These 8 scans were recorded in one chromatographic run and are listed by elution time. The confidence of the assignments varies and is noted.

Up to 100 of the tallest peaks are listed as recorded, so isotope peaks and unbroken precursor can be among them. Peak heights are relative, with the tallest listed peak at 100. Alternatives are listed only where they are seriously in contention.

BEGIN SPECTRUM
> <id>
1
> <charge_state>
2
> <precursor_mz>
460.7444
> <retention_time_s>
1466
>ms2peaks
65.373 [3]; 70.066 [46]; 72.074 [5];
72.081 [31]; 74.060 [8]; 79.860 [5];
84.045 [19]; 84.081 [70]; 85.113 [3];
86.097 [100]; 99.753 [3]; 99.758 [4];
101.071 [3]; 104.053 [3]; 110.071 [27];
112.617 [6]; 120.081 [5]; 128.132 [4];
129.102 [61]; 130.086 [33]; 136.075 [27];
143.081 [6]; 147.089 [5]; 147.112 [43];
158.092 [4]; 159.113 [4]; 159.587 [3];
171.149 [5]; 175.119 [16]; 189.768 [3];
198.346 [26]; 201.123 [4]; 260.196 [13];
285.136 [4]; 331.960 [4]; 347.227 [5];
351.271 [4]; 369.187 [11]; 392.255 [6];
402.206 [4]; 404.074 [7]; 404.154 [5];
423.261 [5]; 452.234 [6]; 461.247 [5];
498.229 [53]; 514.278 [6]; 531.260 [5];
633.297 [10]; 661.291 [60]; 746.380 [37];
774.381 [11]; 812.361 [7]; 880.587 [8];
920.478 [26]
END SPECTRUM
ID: RPDEYLK (40%)
Measured neutral mass: 919.474 Da
Annotation:
immonium L/I: 86.097
immonium K-17: 84.081
y1-18: 129.102
b5: 661.291
b4: 498.229
immonium P: 70.066
y1: 147.112
a6: 746.380
y1-17: 130.086
immonium Y: 136.075
parent: 920.478
immonium E-18: 84.045
y2: 260.196
b3: 369.187
b6: 774.381
a5: 633.297
parent-17(2+): 452.234
y3: 423.261

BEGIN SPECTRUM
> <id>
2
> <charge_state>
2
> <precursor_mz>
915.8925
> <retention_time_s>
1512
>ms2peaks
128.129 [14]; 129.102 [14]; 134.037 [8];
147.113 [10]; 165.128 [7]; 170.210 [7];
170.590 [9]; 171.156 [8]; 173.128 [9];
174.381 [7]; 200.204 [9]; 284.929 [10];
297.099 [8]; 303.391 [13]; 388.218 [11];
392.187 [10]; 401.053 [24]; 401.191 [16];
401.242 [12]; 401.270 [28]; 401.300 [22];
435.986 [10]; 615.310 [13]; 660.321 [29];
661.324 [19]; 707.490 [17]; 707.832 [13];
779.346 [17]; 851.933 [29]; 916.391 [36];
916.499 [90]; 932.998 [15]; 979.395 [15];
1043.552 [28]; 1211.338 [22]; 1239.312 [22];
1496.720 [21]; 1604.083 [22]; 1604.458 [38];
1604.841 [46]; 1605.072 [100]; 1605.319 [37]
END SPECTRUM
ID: none found
Measured neutral mass: 1829.770 Da

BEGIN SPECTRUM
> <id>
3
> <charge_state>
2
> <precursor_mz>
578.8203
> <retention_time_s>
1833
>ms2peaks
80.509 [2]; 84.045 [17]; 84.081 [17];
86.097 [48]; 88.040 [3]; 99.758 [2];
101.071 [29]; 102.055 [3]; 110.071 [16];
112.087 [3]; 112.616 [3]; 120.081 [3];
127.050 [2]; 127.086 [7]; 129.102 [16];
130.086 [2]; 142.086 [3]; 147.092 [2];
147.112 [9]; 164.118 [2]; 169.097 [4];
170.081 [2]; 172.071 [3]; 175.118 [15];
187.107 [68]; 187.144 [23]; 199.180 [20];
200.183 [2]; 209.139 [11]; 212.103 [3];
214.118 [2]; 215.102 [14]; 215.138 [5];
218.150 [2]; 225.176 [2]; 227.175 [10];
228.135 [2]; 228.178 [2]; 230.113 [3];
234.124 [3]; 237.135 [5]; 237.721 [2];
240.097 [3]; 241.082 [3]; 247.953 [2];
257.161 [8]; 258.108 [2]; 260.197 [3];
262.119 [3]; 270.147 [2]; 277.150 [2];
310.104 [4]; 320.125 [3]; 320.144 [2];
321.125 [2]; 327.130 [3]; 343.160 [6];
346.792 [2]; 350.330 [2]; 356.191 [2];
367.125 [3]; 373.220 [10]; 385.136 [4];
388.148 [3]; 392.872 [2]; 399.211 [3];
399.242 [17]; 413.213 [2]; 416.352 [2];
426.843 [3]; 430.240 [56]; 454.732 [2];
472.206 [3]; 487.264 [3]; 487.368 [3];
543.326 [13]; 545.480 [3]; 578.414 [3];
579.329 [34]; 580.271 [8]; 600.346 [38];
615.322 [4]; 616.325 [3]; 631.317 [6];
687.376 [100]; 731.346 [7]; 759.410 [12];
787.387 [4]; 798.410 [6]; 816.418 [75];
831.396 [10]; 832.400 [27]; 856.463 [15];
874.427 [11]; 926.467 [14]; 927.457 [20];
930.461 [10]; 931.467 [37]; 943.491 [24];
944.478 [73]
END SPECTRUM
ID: none found
Measured neutral mass: 1155.626 Da
Part of the spectrum fits: DVQESGLGPTR, charge 2, m/z 579.79; its peaks: y1 175.118, b2 215.102, b3 343.160, y3 373.220, y4 430.240, b4 472.206, y5 543.326, y6 600.346, y7 687.376, y8 816.418, y9 944.478

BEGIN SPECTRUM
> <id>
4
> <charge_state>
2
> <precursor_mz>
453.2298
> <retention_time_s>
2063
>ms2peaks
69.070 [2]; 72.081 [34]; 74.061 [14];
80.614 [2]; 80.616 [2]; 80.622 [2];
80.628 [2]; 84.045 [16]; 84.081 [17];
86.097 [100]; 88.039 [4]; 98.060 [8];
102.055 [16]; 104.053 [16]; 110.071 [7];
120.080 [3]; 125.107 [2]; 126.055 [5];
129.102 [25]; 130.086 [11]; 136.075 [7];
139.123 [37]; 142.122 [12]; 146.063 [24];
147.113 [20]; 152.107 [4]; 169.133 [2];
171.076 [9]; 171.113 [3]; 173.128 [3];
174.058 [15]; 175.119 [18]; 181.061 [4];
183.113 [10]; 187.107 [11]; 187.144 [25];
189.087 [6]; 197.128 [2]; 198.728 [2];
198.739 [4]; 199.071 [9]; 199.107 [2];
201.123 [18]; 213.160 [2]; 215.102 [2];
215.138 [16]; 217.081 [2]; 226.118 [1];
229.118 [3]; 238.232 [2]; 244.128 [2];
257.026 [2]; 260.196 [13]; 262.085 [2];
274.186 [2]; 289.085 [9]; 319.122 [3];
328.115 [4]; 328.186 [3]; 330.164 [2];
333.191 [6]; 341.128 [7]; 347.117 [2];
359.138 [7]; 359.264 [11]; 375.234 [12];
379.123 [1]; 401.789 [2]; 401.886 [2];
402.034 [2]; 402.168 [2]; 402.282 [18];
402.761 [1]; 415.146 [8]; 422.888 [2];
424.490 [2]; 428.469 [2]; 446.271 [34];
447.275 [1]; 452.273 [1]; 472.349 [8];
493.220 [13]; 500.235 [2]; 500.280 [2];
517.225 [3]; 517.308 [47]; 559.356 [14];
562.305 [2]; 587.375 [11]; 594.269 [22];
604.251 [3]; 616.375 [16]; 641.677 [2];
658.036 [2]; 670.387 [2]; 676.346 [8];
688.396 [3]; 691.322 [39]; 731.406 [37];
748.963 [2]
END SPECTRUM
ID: ITPTC(cam)WK (80%)
Measured neutral mass: 904.445 Da
Annotation:
immonium L/I: 86.097
y5: 691.322
y1-18: 129.102
a2: 187.144
y4: 594.269
y1: 147.113
immonium K-17: 84.081
b2: 215.138
immonium T: 74.061
y3: 493.220
y1-17: 130.086
int PTC(cam)-18: 341.128
int PTC(cam): 359.138
y2: 333.191
b2-18: 197.128

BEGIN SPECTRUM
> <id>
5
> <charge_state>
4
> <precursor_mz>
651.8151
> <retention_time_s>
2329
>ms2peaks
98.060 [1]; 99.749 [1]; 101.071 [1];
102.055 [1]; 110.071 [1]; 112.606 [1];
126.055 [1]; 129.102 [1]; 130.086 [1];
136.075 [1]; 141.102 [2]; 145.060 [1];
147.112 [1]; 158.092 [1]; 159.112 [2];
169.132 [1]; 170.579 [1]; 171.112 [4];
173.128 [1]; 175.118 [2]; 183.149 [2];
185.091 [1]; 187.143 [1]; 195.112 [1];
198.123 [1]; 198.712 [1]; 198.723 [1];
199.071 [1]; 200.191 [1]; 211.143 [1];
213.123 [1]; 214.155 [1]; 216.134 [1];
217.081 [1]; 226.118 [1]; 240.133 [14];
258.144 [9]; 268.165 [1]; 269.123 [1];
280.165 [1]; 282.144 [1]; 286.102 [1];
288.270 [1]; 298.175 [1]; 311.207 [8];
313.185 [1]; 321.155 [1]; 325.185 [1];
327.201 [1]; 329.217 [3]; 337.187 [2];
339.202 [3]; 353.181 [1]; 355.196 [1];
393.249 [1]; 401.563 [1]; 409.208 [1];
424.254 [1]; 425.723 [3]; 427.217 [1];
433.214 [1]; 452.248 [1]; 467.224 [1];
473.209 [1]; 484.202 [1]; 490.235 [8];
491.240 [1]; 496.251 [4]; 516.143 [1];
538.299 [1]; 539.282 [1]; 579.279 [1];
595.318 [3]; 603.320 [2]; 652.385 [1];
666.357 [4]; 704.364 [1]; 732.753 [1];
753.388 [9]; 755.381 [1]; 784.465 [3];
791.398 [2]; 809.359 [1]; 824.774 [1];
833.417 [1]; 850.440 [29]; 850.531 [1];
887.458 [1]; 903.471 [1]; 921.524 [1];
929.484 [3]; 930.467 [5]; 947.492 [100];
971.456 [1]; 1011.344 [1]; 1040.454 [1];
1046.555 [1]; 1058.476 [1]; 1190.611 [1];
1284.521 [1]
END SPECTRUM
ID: no peptide assigned
Measured neutral mass: 2603.231 Da
Part of the spectrum fits: LGSVPPSAVGTYR, charge 2, m/z 652.35; its peaks: b2 171.112, y1 175.118, b3 258.144, y4 496.251, y5 595.318, y6 666.357, y7 753.388, y8 850.440, y9 947.492, y12 1190.611

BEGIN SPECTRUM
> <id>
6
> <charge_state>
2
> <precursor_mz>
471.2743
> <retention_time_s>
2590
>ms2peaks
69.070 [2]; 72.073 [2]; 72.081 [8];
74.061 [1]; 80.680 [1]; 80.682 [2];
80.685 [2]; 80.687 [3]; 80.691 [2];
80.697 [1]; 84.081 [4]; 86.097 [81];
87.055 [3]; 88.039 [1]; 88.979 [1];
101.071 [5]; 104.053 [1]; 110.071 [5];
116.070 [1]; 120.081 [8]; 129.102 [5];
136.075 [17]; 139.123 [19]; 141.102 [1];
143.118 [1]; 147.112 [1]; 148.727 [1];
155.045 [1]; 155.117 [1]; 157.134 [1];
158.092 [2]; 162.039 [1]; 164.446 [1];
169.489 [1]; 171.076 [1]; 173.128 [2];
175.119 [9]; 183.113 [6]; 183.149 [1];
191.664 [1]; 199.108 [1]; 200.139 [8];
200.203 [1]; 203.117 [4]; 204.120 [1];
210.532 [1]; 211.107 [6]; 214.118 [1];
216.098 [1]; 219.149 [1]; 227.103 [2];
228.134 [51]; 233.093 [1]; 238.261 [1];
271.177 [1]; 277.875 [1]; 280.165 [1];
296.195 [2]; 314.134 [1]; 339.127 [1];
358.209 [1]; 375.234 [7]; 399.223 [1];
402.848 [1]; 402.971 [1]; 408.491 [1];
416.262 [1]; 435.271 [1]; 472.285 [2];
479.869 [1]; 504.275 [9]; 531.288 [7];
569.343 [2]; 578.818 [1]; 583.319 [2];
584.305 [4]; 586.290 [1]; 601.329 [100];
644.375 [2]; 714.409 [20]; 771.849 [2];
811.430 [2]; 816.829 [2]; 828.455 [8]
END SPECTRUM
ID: INIPESIR (98%)
Modified residues: none | Measured neutral mass: 940.534 Da
Annotation:
y5: 601.329
immonium L/I: 86.097
b2: 228.134
y6: 714.409
y4: 504.275
y1: 175.119
y7: 828.455
a2: 200.139
y3: 375.234
b2-17: 211.107
y5-17: 584.305
immonium N: 87.055
y5-18: 583.319
y7-17: 811.430
y1-17: 158.092
int PE: 227.103
y3-17: 358.209
int PE-28: 199.108
y2-17: 271.177
int PES: 314.134

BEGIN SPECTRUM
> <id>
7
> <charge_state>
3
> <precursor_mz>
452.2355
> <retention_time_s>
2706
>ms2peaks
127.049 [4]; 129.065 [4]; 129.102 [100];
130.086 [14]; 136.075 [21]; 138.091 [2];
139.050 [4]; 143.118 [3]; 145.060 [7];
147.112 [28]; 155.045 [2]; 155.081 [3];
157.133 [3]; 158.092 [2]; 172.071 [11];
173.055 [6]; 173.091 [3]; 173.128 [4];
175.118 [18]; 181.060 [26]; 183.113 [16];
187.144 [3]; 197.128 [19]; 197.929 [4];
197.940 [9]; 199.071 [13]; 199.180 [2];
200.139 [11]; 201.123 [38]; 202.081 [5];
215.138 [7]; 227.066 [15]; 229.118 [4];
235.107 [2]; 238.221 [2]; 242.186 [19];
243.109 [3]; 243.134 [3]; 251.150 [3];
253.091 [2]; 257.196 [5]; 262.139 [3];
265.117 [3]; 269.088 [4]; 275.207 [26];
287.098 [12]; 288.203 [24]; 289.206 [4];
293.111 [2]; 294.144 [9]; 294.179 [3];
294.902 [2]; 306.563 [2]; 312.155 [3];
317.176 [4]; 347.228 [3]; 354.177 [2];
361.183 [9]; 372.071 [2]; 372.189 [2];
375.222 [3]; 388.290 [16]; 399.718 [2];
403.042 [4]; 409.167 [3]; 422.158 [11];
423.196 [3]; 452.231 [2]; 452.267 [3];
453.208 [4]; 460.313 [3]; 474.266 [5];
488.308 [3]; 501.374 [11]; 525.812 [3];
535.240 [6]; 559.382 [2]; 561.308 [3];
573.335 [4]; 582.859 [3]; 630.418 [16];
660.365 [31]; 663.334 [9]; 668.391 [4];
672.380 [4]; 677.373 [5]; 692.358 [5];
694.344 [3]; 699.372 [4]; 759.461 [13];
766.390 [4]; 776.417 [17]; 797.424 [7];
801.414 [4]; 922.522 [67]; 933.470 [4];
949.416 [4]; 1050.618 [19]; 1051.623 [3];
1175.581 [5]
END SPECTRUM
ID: ELDSIHSVLADR (85%)
Modified residues: none | Measured neutral mass: 1353.685 Da
Annotation:
y6: 660.365
y1: 175.118
y3: 361.183
a2: 215.138
y7: 797.424
y4: 474.266
y5: 573.335
b2: 243.134
y1-17: 158.092
Looks chimeric with: EDLDGNIKYEELIKK, charge 4, m/z 452.49; its peaks: y1 147.112, y2 275.207, y3 388.290, y4 501.374, y5 630.418, y6 759.461, y7 922.522, y8 1050.618

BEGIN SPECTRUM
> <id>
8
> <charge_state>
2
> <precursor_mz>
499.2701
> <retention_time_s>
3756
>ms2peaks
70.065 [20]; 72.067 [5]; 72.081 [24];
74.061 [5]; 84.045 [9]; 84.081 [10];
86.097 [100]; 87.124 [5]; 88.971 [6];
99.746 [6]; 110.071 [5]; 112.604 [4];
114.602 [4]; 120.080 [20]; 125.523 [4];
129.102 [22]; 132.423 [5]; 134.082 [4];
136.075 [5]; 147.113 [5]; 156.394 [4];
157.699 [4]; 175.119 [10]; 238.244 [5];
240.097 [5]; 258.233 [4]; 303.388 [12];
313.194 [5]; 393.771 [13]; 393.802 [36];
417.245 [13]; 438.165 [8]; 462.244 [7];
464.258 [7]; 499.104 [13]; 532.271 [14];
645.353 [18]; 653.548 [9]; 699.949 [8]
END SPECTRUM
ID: (pyro)-QQILDLER (75%)
Measured neutral mass: 996.526 Da
Annotation:
immonium L/I: 86.097
y5: 645.353
y4: 532.271
y3: 417.245
y1: 175.119
a1: 84.045
b2: 240.097

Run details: The sample is from Schistosoma mansoni. Reanalysis of shotgun proteomics data from dissected esophageal fragments of adult Schistosoma mansoni worms, aimed at characterising esophageal gland proteins (such as MEG proteins) as potential vaccine antigens. The original design compared esophageal fragments with the posterior male body as a reference proteome. Dissected worm fragments were sonicated, denatured with RapiGest, reduced, alkylated and trypsin-digested; 700 ng of peptides per run were separated over a 90 min gradient on a Q Exactive HF in positive mode with Top16 DDA. Recorded for this sample: material: esophageal fragment of adult worm; time: adult, 45 days after mouse infection. The protein sample was treated with trypsin for digestion. The instrument used was Q Exactive HF.